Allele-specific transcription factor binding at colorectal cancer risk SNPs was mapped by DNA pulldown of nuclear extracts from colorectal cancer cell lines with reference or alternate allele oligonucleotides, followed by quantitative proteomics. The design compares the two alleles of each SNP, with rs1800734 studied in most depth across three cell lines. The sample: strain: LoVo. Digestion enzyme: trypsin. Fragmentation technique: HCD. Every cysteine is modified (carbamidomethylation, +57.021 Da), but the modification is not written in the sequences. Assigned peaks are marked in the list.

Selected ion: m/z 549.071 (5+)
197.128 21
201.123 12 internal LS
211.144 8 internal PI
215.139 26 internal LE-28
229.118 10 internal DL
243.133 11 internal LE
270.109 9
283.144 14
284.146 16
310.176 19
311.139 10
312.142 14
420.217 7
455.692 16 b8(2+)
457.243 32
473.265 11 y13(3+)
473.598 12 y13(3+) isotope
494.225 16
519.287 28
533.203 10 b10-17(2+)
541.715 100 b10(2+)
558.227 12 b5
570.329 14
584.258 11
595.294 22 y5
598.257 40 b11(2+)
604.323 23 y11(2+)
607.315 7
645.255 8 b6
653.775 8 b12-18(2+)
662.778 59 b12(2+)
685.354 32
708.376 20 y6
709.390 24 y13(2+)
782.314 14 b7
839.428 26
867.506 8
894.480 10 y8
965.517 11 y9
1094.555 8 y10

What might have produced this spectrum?
1. RGDNDSHQGDLEPILEASVLSSHHK, probability 0.99

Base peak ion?
Peak at m/z 541.715, assigned b10(2+): the first 10 residues (RGDNDSHQGD), charge 2+.

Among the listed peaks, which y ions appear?
y5, y6, y8, y9, y10, y11 and y13.

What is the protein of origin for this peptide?
Adiponectin receptor protein 2 (ADIPOR2, Q86V24), residues 32 to 56.